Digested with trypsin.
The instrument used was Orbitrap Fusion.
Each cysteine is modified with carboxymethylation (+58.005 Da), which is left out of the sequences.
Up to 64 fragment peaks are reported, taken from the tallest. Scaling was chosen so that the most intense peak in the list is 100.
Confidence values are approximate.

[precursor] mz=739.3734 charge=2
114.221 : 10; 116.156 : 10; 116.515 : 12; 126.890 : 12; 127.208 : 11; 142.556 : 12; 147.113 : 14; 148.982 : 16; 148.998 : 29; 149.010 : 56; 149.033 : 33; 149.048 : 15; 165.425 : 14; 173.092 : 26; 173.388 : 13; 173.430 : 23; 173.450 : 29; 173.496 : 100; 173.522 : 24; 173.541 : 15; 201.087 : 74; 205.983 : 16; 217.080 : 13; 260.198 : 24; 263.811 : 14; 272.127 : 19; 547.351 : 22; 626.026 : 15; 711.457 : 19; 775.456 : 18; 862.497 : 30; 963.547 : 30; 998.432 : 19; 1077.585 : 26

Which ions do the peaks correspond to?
{"y1 +K": 147.113, "y2 +L": 260.198, "y5 +STV": 547.351, "y7 +EV": 775.456, "y8 +S": 862.497, "y9 +T": 963.547, "y10 +N": 1077.585, "b2 +AE": 201.087, "b3 +A": 272.127, "a2": 173.092}

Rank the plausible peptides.
AEAENTSEVSTVLK (near certain)

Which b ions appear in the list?
b2 and b3.

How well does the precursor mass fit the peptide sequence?
Calculation gives m/z 739.3727, hence an error of +1.0 ppm.